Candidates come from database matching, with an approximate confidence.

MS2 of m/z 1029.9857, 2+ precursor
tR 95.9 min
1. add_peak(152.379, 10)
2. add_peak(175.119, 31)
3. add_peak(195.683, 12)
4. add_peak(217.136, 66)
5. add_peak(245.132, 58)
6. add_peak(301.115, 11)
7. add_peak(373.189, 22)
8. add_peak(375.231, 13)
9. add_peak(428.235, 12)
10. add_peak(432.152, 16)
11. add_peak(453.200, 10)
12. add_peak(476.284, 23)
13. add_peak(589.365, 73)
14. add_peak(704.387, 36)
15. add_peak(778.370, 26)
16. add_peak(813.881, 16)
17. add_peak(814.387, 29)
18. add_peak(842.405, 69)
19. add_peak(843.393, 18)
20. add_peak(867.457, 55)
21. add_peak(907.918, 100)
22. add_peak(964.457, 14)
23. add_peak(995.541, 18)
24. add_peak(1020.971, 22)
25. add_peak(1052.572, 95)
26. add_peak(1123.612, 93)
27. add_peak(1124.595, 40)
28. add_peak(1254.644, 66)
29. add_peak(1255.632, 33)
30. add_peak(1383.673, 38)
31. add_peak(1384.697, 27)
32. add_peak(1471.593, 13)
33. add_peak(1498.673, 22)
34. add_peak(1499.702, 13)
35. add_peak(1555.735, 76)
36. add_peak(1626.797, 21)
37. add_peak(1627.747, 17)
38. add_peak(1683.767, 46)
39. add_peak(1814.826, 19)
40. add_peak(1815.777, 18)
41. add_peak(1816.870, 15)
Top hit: MLMGAGDEMAGKYDLTSLR
Probability correct: 0.99
Modified residues: none | Monoisotopic mass: 2057.9584 Da | Mass error: -0.8 ppm | Explained intensity: 81% | Cleavages seen: 16 of 18 | Protein: acetate--CoA ligase (BATR1942_12650, A0ABM5M020) | Position in protein: 309-327 | Organism: Bacillus atrophaeus | Residues the ladder does not order: G6-D7, S17-L18
Identified fragments:
| m/z | ion |
|---|---|
| 175.119 | y1 |
| 217.136 | a2 |
| 245.132 | b2 |
| 301.115 | int. GAGD |
| 373.189 | int. LMGA |
| 375.231 | y3 |
| 476.284 | y4 |
| 589.365 | y5 |
| 704.387 | y6 |
| 778.370 | y14++ |
| 813.881 | y15++ |
| 814.387 | y15++ M+1 |
| 842.405 | y16++ |
| 867.457 | y7 |
| 907.918 | y17++ |
| 964.457 | y18++ |
| 995.541 | y8 |
| 1020.971 | prec-H2O++ |
| 1052.572 | y9 |
| 1123.612 | y10 |
| 1254.644 | y11 |
| 1383.673 | y12 |
| 1555.735 | y14 |
| 1626.797 | y15 |
| 1683.767 | y16 |
| 1814.826 | y17 |

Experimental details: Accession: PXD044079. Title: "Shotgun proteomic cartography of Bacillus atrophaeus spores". Sample origin: Bacillus atrophaeus ATCC 9372. The sample: strain: ATCC 9372; material: spores; extract: SDS-PAGE single band, trypsin digest. Digestion of the proteins employed trypsin. Source instrument: Q Exactive HF.